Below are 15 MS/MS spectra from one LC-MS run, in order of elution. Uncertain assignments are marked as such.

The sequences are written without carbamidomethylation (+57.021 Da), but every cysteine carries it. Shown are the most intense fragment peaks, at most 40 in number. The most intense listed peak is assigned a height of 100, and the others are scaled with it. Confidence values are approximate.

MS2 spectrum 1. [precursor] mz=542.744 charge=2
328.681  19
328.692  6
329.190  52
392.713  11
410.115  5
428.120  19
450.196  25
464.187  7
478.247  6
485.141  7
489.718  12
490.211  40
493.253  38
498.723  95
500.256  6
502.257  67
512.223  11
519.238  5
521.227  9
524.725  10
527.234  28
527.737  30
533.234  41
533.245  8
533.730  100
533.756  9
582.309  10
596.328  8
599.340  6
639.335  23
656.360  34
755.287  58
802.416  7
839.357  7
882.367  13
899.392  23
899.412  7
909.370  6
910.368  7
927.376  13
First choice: SPY[Phospho]GGGRPGR with an M+1 precursor
Confidence in the match: fairly high
Monoisotopic mass: 1082.4659 Da; Explained intensity: 70%; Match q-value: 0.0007; Protein's organism: Homo sapiens; Measured neutral mass: 1083.473 Da (M+1 peak); Stretches of unproven order: G5-R7, P8-G9
Annotated peaks: 329.19 [y3], 599.34 [y6], 656.36 [y7], 328.68 [y7++], 899.39 [y8], 450.20 [y8++], 498.72 [y9++], 428.12 [b3], 485.14 [b4], 755.29 [b7], 909.37 [b9], 582.31 [y6-NH3], 639.34 [y7-NH3], 882.37 [y8-NH3], 490.21 [y9-NH3++], 410.12 [b3-H2O], 493.25 [prec-H3PO4++], 533.23 [prec-H2O++], 533.73 [prec-NH3++], 910.37 [b9 13C]

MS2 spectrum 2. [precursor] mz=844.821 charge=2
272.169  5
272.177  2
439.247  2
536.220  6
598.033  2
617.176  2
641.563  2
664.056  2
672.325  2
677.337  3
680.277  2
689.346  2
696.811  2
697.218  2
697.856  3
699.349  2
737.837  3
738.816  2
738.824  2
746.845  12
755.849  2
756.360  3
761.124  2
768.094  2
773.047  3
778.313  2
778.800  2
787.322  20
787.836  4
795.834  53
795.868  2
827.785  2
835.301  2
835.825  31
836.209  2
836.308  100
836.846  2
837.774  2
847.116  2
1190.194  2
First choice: no confident match
Measured neutral mass: 1687.627 Da

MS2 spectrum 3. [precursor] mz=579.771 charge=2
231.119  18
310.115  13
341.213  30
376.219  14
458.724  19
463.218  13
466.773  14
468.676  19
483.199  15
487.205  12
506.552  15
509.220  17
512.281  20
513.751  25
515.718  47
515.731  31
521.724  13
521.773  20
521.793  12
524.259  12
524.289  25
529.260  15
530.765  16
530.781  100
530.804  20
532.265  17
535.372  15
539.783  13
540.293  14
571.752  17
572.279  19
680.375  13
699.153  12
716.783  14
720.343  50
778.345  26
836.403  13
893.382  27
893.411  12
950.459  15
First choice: KDHNVGS[Phospho]PPK
Confidence in the match: very low
Measured neutral mass: 1157.527 Da
Annotated peaks: 341.21 [y3], 778.35 [y7], 515.72 [y9++], 680.38 [y7-H3PO4], 720.34 [b7-H3PO4], 530.78 [prec-H3PO4++]

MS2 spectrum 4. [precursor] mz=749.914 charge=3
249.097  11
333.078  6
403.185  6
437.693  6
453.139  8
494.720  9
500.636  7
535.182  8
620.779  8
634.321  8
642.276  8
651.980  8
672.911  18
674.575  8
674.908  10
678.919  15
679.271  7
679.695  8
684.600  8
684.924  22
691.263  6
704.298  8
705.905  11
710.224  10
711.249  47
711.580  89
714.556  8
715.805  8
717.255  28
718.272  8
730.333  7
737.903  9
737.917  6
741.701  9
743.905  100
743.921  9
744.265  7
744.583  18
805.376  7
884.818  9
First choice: no peptide assigned
Measured neutral mass: 2246.720 Da

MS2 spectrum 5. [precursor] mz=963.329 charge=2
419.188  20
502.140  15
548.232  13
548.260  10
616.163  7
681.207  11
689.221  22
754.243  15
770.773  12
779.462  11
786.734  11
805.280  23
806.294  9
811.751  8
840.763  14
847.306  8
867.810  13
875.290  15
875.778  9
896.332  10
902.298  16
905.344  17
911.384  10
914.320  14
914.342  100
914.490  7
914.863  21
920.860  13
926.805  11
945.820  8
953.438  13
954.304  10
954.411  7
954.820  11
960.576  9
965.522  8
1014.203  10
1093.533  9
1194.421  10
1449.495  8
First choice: FAS[Phospho]DDEHDEHDENGATG
Confidence in the match: medium
Measured neutral mass: 1924.643 Da
Annotated peaks: 419.19 [y5], 548.23 [y6], 770.77 [y14++], 616.16 [b5], 754.24 [b12++], 875.29 [b15++], 805.28 [y15-H3PO4++], 914.34 [prec-H3PO4++], 954.30 [prec-H2O++], 954.82 [prec-NH3++]

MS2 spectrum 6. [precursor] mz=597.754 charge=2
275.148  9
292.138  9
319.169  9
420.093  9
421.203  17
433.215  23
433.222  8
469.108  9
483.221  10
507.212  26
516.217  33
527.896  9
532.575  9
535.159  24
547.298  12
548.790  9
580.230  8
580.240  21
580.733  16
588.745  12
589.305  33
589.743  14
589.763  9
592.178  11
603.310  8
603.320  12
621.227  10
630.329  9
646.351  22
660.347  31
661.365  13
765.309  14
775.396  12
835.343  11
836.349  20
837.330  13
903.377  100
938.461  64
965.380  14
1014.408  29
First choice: YQY[Phospho]GGLNSGR
Confidence in the match: high
Monoisotopic mass: 1193.4867 Da; Explained intensity: 42%; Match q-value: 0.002; Protein's organism: Homo sapiens; Measured neutral mass: 1193.493 Da; Stretches of unproven order: G5-L6, S8-R10
Annotated peaks: 319.17 [y3], 433.22 [y4], 603.32 [y6], 660.35 [y7], 903.38 [y8], 516.22 [y9++], 535.16 [b3], 592.18 [b4], 1014.41 [y9-NH3], 507.21 [y9-H2O++], 588.75 [prec-H2O++]

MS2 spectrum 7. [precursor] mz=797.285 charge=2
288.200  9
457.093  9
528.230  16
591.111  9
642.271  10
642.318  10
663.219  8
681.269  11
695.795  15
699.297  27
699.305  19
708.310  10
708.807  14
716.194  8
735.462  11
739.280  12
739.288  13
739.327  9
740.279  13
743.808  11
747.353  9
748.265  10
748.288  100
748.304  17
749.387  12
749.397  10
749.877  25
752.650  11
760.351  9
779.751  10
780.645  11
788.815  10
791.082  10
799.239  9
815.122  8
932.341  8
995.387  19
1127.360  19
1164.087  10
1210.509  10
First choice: HRS[Phospho]SDS[Phospho]DLS[Phospho]PPR
Confidence in the match: very low
Alternatives: HRSS[Phospho]DS[Phospho]DLS[Phospho]PPR, very low
Measured neutral mass: 1592.555 Da
Annotated peaks (best match): 663.22 [b5], 1127.36 [b9-H3PO4], 748.29 [prec-H3PO4++]

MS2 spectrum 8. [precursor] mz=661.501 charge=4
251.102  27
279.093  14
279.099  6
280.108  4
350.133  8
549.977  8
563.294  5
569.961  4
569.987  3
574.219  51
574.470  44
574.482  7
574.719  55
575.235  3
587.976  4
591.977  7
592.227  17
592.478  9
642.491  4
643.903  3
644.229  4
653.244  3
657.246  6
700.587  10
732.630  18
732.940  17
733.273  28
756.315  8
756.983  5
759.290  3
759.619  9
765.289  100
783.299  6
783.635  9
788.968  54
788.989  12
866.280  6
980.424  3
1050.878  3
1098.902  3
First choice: no reliable match
Measured neutral mass: 2641.975 Da

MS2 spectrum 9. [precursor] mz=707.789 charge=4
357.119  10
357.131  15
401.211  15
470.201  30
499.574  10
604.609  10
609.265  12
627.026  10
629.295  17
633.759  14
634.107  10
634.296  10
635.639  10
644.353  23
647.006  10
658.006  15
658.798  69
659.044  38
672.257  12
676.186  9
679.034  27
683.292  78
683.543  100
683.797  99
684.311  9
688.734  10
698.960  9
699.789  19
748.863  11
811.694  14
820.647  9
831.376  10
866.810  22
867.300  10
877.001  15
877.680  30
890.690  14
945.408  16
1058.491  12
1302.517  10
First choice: KAPS[Phospho]ASDSDS[Phospho]KADS[Phospho]DGAKPEPVAMAR
Confidence in the match: very low
Alternatives: KAPSAS[Phospho]DSDS[Phospho]KADS[Phospho]DGAKPEPVAMAR, very low; KAPS[Phospho]ASDS[Phospho]DSKADS[Phospho]DGAKPEPVAMAR, very low; KAPSASDS[Phospho]DS[Phospho]KADS[Phospho]DGAKPEPVAMAR, very low
Measured neutral mass: 2827.127 Da
Annotated peaks (best match): 644.35 [y6], 945.41 [y17++], 877.00 [y24+++], 658.01 [y24++++], 748.86 [y15-H3PO4++], 866.81 [b17-H3PO4++], 683.29 [prec-H3PO4++++], 683.54 [prec-H3PO4++++ 13C], 683.80 [prec-H3PO4++++ 13C2]

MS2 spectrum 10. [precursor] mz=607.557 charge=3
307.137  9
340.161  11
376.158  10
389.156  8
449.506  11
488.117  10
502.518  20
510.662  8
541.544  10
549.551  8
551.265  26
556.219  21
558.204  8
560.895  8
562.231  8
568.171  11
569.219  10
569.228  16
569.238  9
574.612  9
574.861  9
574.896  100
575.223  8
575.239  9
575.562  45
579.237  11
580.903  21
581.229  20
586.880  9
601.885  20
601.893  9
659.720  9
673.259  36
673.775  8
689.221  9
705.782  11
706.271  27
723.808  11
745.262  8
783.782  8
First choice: S[Phospho]RSPMHY[Phospho]MY[Phospho]RPR
Confidence in the match: very low
Alternatives: SRS[Phospho]PMHY[Phospho]MY[Phospho]RPR, very low; S[Phospho]RS[Phospho]PMHY[Phospho]MYRPR, very low; S[Phospho]RS[Phospho]PMHYMY[Phospho]RPR, very low
Measured neutral mass: 1819.649 Da
Annotated peaks (best match): 574.90 [prec-H3PO4+++], 601.89 [prec-NH3+++]

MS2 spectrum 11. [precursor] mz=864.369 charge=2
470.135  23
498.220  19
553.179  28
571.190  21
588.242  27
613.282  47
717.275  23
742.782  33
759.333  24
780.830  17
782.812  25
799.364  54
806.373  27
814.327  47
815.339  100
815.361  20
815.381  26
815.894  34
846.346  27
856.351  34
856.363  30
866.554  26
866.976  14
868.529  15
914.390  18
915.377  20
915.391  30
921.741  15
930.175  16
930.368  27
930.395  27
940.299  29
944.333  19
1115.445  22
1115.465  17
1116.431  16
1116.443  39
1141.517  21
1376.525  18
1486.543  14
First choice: PKEEEWDPEY[Phospho]TPK
Confidence in the match: high
Monoisotopic mass: 1726.7127 Da; Explained intensity: 29%; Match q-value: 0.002; Protein's organism: Homo sapiens; Measured neutral mass: 1726.723 Da; Stretches of unproven order: P1-E5, Y10-T11, P12-K13
Annotated peaks: 588.24 [y4], 717.28 [y5], 814.33 [y6], 1115.45 [y8], 613.28 [b5], 799.36 [b6], 914.39 [b7], 742.78 [b11++], 815.38 [prec-H3PO4++], 470.14 [int. PEY[Phospho]]

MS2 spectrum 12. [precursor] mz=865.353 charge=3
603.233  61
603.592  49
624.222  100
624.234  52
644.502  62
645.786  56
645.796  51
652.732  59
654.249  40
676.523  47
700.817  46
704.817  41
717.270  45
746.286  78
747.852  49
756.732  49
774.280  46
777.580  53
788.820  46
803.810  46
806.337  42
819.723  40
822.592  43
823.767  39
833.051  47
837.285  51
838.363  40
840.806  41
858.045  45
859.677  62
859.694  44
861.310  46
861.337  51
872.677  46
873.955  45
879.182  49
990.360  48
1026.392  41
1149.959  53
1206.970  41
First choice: KAPGSDPFMSSGQGPN[Deamidated]GGM[Oxidation]GDPY[Phospho]SR
Confidence in the match: low
Measured neutral mass: 2593.037 Da
Annotated peaks: 774.28 [y6], 624.22 [y11++], 652.73 [y12++], 645.80 [b13++], 859.68 [prec-NH3+++]

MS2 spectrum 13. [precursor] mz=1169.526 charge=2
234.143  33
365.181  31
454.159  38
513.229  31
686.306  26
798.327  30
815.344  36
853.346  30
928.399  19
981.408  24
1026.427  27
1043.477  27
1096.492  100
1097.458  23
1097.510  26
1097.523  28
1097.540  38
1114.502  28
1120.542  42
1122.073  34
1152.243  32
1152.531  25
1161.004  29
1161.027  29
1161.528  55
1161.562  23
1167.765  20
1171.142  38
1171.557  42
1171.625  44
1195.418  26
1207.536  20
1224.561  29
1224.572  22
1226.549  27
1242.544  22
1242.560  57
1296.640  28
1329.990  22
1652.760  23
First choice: QVENGGTEEVAQPS[Phospho]PTASLESK
Confidence in the match: low
Alternatives: QVENGGTEEVAQPSPTAS[Phospho]LESK, very low
Measured neutral mass: 2337.037 Da
Annotated peaks (best match): 234.14 [y2], 1096.49 [y10], 1224.56 [y11], 1652.76 [y15], 686.31 [b7], 815.34 [b8], 1043.48 [b10], 1114.50 [b11], 1242.56 [b12], 1207.54 [y11-NH3], 798.33 [b8-NH3], 1026.43 [b10-NH3], 1097.46 [b11-NH3], 1120.54 [prec-H3PO4++], 1161.00 [prec-NH3++]

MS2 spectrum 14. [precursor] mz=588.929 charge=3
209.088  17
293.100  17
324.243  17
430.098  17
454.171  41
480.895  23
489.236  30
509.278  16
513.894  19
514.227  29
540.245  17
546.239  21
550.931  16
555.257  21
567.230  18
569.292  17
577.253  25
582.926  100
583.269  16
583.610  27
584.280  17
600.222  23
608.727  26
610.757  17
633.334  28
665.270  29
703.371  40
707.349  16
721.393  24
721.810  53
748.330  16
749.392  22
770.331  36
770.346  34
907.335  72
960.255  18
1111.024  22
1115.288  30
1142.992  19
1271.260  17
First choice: QPPLLGDHPAEY[Phospho]GGPH
Confidence in the match: medium
Measured neutral mass: 1763.765 Da
Annotated peaks: 907.34 [y8], 454.17 [y8++], 608.73 [y11++], 665.27 [y12++], 721.81 [y13++], 770.33 [y14++], 513.89 [y14+++], 721.39 [b7], 703.37 [b7-H2O], 569.29 [b11-H2O++], 582.93 [prec-H2O+++], 633.33 [int. PLLGDH], 514.23 [y14+++ 13C]

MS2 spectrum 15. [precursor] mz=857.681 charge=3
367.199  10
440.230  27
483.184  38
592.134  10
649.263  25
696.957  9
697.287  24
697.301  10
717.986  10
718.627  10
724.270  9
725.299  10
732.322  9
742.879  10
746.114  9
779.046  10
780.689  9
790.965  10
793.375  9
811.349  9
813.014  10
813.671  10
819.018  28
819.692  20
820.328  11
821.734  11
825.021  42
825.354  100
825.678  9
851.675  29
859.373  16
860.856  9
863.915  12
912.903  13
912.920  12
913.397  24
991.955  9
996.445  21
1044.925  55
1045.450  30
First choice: LSTT[Phospho]PS[Phospho]PTSS[Phospho]LHEDGVEDFRR
Confidence in the match: very low
Alternatives: LSTT[Phospho]PS[Phospho]PTS[Phospho]SLHEDGVEDFRR, very low; LS[Phospho]TTPS[Phospho]PTSS[Phospho]LHEDGVEDFRR, very low; LS[Phospho]TTPS[Phospho]PTS[Phospho]SLHEDGVEDFRR, very low
Measured neutral mass: 2570.021 Da
Annotated peaks (best match): 912.90 [y15++], 1044.93 [y17++], 483.18 [b4], 863.92 [y15-H3PO4++], 649.26 [b6-H3PO4], 825.02 [prec-H3PO4+++], 851.68 [prec-H2O+++], 825.35 [prec-H3PO4+++ 13C], 913.40 [y15++ 13C]

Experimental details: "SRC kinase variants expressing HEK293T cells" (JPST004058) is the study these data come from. Derived from Homo sapiens. Conditions of this sample: strain: HEK293T; material: cell lysate; extract: TiO2 phosphopeptide enrichment. For digestion, trypsin was used.